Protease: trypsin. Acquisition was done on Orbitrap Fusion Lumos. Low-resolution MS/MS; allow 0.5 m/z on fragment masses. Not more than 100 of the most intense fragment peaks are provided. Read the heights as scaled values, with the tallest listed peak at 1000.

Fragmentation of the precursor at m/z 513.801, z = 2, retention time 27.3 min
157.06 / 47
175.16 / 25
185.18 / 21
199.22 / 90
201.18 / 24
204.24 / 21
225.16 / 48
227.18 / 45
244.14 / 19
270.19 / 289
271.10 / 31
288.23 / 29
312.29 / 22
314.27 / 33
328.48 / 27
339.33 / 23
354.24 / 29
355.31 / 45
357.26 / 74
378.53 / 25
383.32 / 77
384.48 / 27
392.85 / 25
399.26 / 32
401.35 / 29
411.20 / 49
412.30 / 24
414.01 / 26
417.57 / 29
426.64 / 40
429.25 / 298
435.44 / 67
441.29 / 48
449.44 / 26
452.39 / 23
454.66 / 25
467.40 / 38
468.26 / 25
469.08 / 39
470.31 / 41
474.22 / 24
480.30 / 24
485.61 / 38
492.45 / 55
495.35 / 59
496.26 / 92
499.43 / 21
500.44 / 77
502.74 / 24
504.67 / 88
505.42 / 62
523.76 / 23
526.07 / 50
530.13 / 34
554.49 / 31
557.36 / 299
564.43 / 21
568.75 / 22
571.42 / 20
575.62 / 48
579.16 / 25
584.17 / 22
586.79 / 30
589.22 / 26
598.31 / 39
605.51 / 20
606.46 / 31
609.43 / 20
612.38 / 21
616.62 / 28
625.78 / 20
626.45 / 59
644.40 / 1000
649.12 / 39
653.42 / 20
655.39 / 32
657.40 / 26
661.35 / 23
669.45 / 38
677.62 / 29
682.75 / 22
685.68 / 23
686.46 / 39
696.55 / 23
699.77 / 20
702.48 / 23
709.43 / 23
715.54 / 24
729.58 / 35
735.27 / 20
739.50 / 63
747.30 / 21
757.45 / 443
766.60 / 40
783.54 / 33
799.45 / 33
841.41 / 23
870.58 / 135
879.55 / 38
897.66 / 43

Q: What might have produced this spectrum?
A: GVLISGAPGAGK
Confidence in the match: 0.99

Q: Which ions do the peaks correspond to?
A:
y2 +GK	204.24
y5 +PGA	429.25
y7 +GA	557.36
y8 +S	644.40
y9 +I	757.45
y10 +L	870.58
b2 +GV	157.06
b3 +L	270.19
b4 +I	383.32
b5 +S	470.31
b7 +GA	598.31
y9-H2O	739.50
b5-H2O	452.39
a4	355.31
parent-H2O++	504.67
b4 iso1	384.48